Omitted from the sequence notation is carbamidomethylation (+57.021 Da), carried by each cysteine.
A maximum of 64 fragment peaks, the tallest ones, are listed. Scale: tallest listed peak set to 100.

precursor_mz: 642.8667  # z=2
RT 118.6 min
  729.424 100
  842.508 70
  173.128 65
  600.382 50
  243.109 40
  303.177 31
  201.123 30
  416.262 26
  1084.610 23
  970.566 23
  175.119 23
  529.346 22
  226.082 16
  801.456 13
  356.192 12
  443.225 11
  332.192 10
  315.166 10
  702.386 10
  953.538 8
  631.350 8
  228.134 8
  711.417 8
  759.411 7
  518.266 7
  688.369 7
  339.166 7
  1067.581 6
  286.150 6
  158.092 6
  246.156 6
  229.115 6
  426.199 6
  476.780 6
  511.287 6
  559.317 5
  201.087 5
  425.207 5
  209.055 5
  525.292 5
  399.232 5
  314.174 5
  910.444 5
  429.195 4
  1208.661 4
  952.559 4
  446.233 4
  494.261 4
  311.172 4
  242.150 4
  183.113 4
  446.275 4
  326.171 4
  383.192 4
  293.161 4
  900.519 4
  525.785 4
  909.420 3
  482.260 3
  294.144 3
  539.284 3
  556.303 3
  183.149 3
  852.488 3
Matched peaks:
175.119	y1 +R
246.156	y2 +A
303.177	y3 +G
416.262	y4 +L
529.346	y5 +L
600.382	y6 +A
729.424	y7 +E
842.508	y8 +L
970.566	y9 +Q
1084.610	y10 +N
201.123	b2 +SL
315.166	b3 +N
443.225	b4 +Q
556.303	b5 +L
158.092	y1-NH3
286.150	y3-NH3
399.232	y4-NH3
711.417	y7-H2O
952.559	y9-H2O
953.538	y9-NH3
476.780	y9-H2O++
1067.581	y10-NH3
183.113	b2-H2O
426.199	b4-NH3
539.284	b5-NH3
173.128	a2
201.087	int(EA)
228.134	int(LN)
242.150	int(QL)
243.109	int(NQ)
314.174	int(LEA)
356.192	int(LNQ)
Peptide: SLNQLEALLGAR
Probability: 0.99
Chemical formula: C55H97N17O18; Theoretical neutral mass: 1283.7197 Da; Intensity explained: 78%; Backbone bonds with an ion: 10 of 11; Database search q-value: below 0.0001; From protein: Nitroreductase family protein (SPO2991, Q5LP59); Residues: 2-13; Taxon: Ruegeria pomeroyi; Precursor neutral mass: 1283.719 Da; Residues whose order the peaks leave open: S1-L2
Apparently also in the isolation window: VEAEVGPIDIVVANAGITR [z=3] - b4 429.195, y4 446.275, y6 631.350, y7 702.386, y8 801.456

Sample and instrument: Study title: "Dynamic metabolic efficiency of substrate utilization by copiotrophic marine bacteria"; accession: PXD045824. Organisms in this study: Alteromonas macleodii and Ruegeria pomeroyi DSS-3. Two copiotrophic marine bacteria, Ruegeria pomeroyi DSS-3 and Alteromonas macleodii MIT1002, were grown in batch culture on glucose, acetate, or both at equal carbon equivalents. Growth, uptake, respiration and gene and protein expression were followed through the growth cycle to understand determinants of bacterial growth and carbon use efficiency. Proteomes of biological triplicates were measured by label-free LC-MS/MS. Experimental condition: strain: DSS-3; material: cells; medium: acetate. Enzyme used for proteolysis: trypsin. The spectra were recorded on Orbitrap Fusion.